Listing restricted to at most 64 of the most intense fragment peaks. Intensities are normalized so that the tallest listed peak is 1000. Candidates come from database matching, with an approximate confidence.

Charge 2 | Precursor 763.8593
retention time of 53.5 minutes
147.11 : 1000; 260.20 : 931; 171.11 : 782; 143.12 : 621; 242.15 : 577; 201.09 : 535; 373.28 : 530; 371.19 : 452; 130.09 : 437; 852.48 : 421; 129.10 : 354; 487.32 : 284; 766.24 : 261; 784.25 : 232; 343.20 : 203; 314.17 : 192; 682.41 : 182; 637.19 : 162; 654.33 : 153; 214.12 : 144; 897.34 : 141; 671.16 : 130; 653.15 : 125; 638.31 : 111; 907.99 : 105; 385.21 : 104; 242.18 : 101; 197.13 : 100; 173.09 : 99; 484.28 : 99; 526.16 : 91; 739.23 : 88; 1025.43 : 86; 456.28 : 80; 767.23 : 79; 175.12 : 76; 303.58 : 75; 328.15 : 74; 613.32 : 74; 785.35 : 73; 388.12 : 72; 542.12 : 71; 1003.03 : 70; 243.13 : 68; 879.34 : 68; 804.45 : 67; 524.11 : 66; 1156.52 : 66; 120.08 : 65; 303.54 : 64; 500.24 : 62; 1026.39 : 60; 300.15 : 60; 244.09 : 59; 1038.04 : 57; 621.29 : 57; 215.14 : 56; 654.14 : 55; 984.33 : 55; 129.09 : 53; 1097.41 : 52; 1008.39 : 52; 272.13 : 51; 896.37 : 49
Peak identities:
m/z 147.11: y1
m/z 260.20: y2
m/z 373.28: y3
m/z 487.32: y4
m/z 638.31: y5
m/z 785.35: y6
m/z 1156.52: y9
m/z 171.11: b2
m/z 242.15: b3
m/z 371.19: b4
m/z 484.28: b5
m/z 613.32: b6
m/z 129.10: y1-18
m/z 130.09: y1-17
m/z 242.18: y2-18
m/z 621.29: y5-17
m/z 1025.43: y8-18
m/z 143.12: a2
m/z 343.20: a4
m/z 173.09: internal AE-28
m/z 201.09: internal AE
m/z 215.14: internal EI-28
m/z 243.13: internal EI
m/z 300.15: internal VAE
m/z 314.17: internal AEI
m/z 526.16: internal M[Oxidation]C[Trioxidation]NI
m/z 542.12: internal EM[Oxidation]C[Trioxidation]N
Possible identities: {"AVAEIEEM[Oxidation]C[Trioxidation]NILK": "90%"}
Mods: oxidation on M8 and trioxidation on C9
Chemical formula: C62H107N15O25S2
Mass error: +2.4 ppm
Bonds covered: 11 of 12
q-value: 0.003
Precursor neutral mass: 1525.704 Da

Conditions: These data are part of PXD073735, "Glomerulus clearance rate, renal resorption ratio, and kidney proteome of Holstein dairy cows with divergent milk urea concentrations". The biological source of the sample is Bos taurus. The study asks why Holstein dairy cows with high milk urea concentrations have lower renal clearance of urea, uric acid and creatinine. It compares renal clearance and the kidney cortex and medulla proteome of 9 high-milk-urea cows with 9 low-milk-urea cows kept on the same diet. Recorded for this sample: strain: German Holstein; material: kidney cortex and medulla; medium: total mixed ration, 15% crude protein. The protease here was trypsin. Acquisition was done on Q Exactive HF.